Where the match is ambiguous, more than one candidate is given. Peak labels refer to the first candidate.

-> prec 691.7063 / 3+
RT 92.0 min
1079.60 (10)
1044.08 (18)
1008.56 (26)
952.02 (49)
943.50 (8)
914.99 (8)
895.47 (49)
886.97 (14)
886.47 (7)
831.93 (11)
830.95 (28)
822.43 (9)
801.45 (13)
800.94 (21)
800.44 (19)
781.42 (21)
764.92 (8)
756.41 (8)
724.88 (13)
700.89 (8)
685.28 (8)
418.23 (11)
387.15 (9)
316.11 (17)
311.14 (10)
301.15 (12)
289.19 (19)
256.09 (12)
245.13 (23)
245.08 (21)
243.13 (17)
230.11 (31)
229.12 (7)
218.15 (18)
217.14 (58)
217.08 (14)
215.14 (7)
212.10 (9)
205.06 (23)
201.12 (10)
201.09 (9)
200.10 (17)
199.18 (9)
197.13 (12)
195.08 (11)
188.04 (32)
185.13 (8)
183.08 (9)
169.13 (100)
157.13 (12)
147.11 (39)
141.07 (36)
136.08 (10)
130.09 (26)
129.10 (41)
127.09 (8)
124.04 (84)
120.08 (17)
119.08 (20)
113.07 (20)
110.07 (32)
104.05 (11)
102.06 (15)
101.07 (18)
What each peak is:
147.11	y1+ +K
218.15	y2+ +A
289.19	y3+ +A
418.23	y4+ +E
700.89	y13++
764.92	y14++ +Q
800.44	y15++ +A
914.99	y17++ +TQ
245.13	b2+ +LM
129.10	y1-H2O+
130.09	y1-NH3+
201.12	y2-NH3+
756.41	y14-NH3++
217.14	a2+
301.15	internal-TQA
101.07	Q immonium
102.06	E immonium
104.05	M immonium
800.94	y15++ 13C
Potential peptides:
- LMTQAQLEEATRLAVEAAK, probability 0.90
PTMs: none
Molecular formula: C88H153N25O30S
Monoisotopic mass: 2072.0936 Da
Precursor mass error: +1.7 ppm
Bonds covered: 8 of 18
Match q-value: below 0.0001
Protein match: Small ribosomal subunit protein mS22 (Mrps22, Q9CXW2)
Species: Mus musculus
Measured neutral mass: 2072.097 Da

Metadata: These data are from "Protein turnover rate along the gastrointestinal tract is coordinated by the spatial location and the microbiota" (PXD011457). Derived from Mus musculus. Peptides were generated by digestion with trypsin. Fragmentation by HCD.